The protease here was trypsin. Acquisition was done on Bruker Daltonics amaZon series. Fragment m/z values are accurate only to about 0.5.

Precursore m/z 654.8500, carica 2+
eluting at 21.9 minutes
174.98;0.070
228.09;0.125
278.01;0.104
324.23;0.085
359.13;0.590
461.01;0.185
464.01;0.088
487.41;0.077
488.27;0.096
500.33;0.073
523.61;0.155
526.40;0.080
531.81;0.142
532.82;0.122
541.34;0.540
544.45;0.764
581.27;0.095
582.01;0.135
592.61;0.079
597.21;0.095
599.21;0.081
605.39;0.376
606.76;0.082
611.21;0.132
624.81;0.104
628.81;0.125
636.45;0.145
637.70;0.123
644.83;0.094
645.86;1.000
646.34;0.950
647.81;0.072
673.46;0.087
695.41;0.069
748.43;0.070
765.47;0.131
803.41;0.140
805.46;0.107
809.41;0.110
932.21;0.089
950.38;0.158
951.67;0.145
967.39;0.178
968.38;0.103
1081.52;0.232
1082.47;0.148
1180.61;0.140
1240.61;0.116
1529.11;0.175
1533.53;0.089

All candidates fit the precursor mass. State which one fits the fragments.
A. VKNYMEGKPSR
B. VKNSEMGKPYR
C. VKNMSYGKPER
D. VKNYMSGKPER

Answer: A, VKNYMEGKPSR. Matched b and y ions: 13 for A, 6 for B, 6 for C and 8 for D.

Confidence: very high, 99%
Peak identities:
y1 174.98
y3 359.13
y5 544.45
y6 673.46
y8 967.39
y9 1081.52
y9^2 541.34
y10^2 605.39
b2 228.09
b5 636.45
b6 765.47
b8 950.38
b3-H2O 324.23
b4-NH3 488.27
b6-NH3 748.43
b7-NH3 805.46
prec-H2O^2 645.86
y8 iso1 968.38
y9 iso1 1082.47